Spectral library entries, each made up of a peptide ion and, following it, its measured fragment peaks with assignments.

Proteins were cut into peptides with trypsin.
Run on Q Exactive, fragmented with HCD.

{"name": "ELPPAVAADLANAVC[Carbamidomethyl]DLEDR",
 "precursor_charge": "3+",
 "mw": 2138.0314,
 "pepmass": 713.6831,
 "ms2": [[158.092, 0.05, "y1-17"], [169.097, 0.03, "internal PA"], [171.113, 0.03, "internal AV"], [175.119, 0.18, "y1"], [186.087, 0.12, "internal AN"], [187.070, 0.04, "internal AD"], [187.143, 0.03], [197.128, 0.07], [201.123, 0.04, "internal DL-28"], [215.139, 0.29, "a2"], [225.123, 0.05, "b2-18"], [228.134, 0.02], [229.117, 0.04, "internal DL"], [240.134, 0.05], [243.133, 0.13, "b2"], [245.075, 0.03, "internal ED"], [257.124, 0.03, "internal ANA"], [258.107, 0.05, "internal AAD"], [266.149, 0.08, "internal PPA"], [268.164, 0.04, "internal PAV"], [276.064, 0.04, "internal C[Carbamidomethyl]D"], [285.155, 0.03, "internal NAV"], [286.138, 0.04], [290.145, 0.12, "y2"], [299.171, 0.03, "internal LAN"], [300.154, 0.04, "internal ADL"], [311.171, 0.05], [322.176, 0.04, "b3-18"], [337.221, 0.04], [365.218, 0.13, "internal PPAV"], [368.204, 0.06], [384.716, 0.03], [390.229, 0.04], [403.723, 0.14], [404.167, 0.09, "y6^2+"], [419.184, 0.09, "y3"], [436.256, 0.07, "internal PPAVA"], [453.701, 0.06, "y7^2+"], [460.744, 0.09], [490.266, 0.07, "b5-18"], [496.263, 0.29], [507.294, 0.05, "internal PPAVAA"], [508.291, 0.02], [523.288, 0.06], [525.268, 0.03, "internal PAVAAD"], [532.271, 0.19, "y4"], [541.334, 0.26], [556.271, 0.04], [569.328, 0.20], [588.308, 0.04], [589.332, 0.08, "b6-18"], [600.337, 0.03], [604.309, 0.04], [607.344, 0.08, "b6"], [622.318, 0.33], [627.305, 0.04], [628.320, 0.03], [647.297, 0.25, "y5"], [659.352, 0.03], [660.372, 0.03, "b7-18"], [678.383, 0.03, "b7"], [681.379, 0.03], [709.383, 0.03], [735.402, 0.22], [749.415, 0.02, "b8"], [768.410, 0.02], [789.308, 0.03, "y6-18"], [790.298, 0.05, "y6-17"], [806.436, 0.21], [806.924, 0.03], [807.326, 1.00, "y6"], [824.455, 0.02], [829.455, 0.03], [846.438, 0.03, "b9-18"], [855.464, 0.03], [855.954, 0.04], [864.446, 0.10, "b9"], [894.473, 0.03], [906.395, 0.51, "y7"], [920.480, 0.11], [930.410, 0.05], [931.432, 0.03], [935.482, 0.04], [940.446, 0.03, "y18-17^2+"], [948.962, 0.21, "y18^2+"], [974.493, 0.04], [977.421, 0.17, "y8"], [991.521, 0.12], [1020.474, 0.03], [1043.492, 0.06], [1048.570, 0.04, "b11"], [1074.431, 0.03], [1082.510, 0.02], [1090.584, 0.03], [1091.471, 0.26, "y9"], [1142.572, 0.04], [1145.480, 0.03, "y10-17"], [1162.511, 0.09, "y10"], [1233.648, 0.03, "b13"], [1328.628, 0.08]]}
Probability correct: 99%